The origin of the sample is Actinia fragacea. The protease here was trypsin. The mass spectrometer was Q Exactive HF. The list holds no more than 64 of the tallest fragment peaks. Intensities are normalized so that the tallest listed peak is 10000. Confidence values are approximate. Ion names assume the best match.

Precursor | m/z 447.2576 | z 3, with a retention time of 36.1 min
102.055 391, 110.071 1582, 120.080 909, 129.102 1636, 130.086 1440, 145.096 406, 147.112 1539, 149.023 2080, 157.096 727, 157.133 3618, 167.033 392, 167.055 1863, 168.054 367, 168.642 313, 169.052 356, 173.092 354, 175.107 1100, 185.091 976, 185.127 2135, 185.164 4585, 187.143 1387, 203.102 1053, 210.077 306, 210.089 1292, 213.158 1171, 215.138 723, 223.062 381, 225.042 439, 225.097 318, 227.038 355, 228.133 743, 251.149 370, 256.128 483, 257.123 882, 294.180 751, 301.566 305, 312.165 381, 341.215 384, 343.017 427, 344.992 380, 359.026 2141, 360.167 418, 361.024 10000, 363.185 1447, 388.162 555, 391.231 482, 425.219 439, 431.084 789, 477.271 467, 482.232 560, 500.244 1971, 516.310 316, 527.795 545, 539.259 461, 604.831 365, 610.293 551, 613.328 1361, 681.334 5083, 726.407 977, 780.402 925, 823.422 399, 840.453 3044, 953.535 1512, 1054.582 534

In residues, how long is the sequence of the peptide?
Peptide length = 12 residues.

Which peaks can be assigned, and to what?
mz,ion
157.133,a2
840.453,y7
185.127,b2
500.244,y4
129.102,y1-H2O
110.071,imm H
147.112,y1
953.535,y8
363.185,y3
130.086,y1-NH3
613.328,y5
726.407,y6
482.232,y4-H2O
527.795,y9++
1054.582,y9
477.271,y8++
823.422,y7-NH3
102.055,imm E
341.215,LNL internal
604.831,y11-H2O++
173.092,y3-H2O++

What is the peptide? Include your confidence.
LATTLNLLHSEK
Assignment confidence: confident
Lower-ranked matches: n/a

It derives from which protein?
Eukaryotic translation initiation factor 3 subunit J (LOC116301515, A0A6P8IIF1, Actinia tenebrosa), residues 201 to 212.

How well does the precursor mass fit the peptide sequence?
Computed m/z 447.2575, giving +0.2 ppm error.

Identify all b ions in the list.
b2.

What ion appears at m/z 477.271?
m/z 477.271 is due to y8++, that is, the last 8 residues (LNLLHSEK), charge 2+.